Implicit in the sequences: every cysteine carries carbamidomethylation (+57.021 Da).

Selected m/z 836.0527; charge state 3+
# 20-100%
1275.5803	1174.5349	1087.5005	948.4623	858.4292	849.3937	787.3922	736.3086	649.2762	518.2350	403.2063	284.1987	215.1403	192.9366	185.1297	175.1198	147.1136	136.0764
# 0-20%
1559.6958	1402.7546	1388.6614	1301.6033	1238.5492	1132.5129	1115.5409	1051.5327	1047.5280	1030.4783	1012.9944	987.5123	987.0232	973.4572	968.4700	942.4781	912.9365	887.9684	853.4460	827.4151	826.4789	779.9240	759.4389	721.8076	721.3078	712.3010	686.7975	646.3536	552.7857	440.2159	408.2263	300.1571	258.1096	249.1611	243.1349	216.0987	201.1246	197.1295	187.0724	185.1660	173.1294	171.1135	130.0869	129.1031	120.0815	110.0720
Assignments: 175.12 (y1); 403.21 (y3); 518.24 (y4); 649.28 (y5); 736.31 (y6); 849.39 (y7); 948.46 (y8); 1047.53 (y9); 1132.51 (y20++); 243.13 (b2); 440.22 (b4-H2O); 721.81 (b13-NH3++); 215.14 (a2); 110.07 (imm. H)
Possible sequences:
* ELSQMQ[+0.9840]THISDTSVVLSMDNNR (0.70)
* ELSQMQTHISDTSVVLSMDNNR selected as M+1 (0.15)
Either deamidation, or the instrument picked a heavier isotope.
Measured neutral mass: 2505.136 Da

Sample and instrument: Sample organism: Homo sapiens. Sample details: material: saliva; clinical group: healthy. Fragment ions were generated by HCD.